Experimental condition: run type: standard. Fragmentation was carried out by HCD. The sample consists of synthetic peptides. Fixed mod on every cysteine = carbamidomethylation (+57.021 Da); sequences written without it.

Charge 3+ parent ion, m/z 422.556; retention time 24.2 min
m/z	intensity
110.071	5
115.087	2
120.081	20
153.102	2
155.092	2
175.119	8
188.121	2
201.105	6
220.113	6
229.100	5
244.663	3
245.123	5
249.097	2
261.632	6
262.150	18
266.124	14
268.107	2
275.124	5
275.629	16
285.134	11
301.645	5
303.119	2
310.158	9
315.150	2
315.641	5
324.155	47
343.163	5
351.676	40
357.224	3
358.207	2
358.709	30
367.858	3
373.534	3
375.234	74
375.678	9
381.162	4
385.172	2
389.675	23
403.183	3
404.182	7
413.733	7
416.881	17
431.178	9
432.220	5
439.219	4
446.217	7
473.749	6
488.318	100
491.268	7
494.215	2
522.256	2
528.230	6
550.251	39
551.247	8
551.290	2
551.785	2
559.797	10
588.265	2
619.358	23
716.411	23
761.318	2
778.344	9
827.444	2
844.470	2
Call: FHHQPMIISR
Chance of being right: 99%
PTMs: none
Share of listed intensity explained: 80%
Precursor neutral mass: 1264.646 Da
Order not fixed by the main ion series: none
Explained peaks: imm H (110.071), imm F (120.081), y(1) (175.119), y(3)^2 (188.121), internal PM-28 (201.105), internal PM (229.100), y(4)^2 (244.663), y(2)-17 (245.123), y(2) (262.150), internal HQ (266.124), internal HH (275.124), b(4)^2 (275.629), b(2) (285.134), b(5)-18^2 (315.150), b(5)-17^2 (315.641), b(5)^2 (324.155), y(3)-18 (357.224), y(3)-17 (358.207), y(6)^2 (358.709), y(9)^3 (373.534), y(3) (375.234), b(6)-17^2 (381.162), b(6)^2 (389.675), internal HHQ (403.183), b(3)-18 (404.182), y(7)-18^2 (413.733), prec-17^3 (416.881), b(7)^2 (446.217), y(4) (488.318), y(8)^2 (491.268), internal HQPM (494.215), a(4) (522.256), b(4) (550.251), y(9)^2 (559.797), y(5) (619.358), y(6) (716.411), b(6)-17 (761.318), b(6) (778.344), y(7)-17 (827.444), y(7) (844.470)